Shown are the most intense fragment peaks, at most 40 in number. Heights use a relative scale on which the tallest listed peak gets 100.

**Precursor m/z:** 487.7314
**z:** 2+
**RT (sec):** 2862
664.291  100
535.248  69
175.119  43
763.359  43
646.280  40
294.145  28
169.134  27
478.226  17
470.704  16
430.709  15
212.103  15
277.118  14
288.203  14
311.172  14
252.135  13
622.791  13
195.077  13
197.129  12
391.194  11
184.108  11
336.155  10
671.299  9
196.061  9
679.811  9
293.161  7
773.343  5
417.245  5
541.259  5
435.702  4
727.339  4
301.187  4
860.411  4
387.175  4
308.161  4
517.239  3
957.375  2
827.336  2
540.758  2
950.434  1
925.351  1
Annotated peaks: 175.119 [y1 +R], 391.194 [y3 +TD], 478.226 [y4 +S], 535.248 [y5 +G], 664.291 [y6 +E], 763.359 [y7 +V], 860.411 [y8 +P], 430.709 [y8^2+], 212.103 [b2 +NP], 311.172 [b3 +V], 517.239 [y5-18], 646.280 [y6-18], 195.077 [b2-17], 293.161 [b3-18], 294.145 [b3-17], 184.108 [a2], 169.134 [internal PV-28], 197.129 [internal PV]
Leading candidate: NPVEGSTDR - 0.99
Modifications: none; Theoretical neutral mass: 973.4465 Da; Precursor error: +1.8 ppm; Explained intensity: 76%; Backbone bonds with an ion: 7 of 8; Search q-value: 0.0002; Protein match: Poly(rC)-binding protein 2 (PCBP2, Q15366); Termini: one end was not made by the enzyme

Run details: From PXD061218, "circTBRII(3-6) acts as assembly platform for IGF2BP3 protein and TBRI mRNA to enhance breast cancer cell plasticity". organism=Homo sapiens. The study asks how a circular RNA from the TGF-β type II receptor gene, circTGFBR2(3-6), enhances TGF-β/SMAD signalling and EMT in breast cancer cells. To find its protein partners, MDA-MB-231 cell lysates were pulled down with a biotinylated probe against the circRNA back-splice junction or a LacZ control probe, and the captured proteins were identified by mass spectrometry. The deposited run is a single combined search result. Sample conditions: strain: MDA-MB-231; material: cell lysate; extract: RNA pull-down with biotinylated antisense probe, on-bead tryptic digest. Enzyme: trypsin. Mass spectrometer Orbitrap Exploris 480, fragmentation HCD.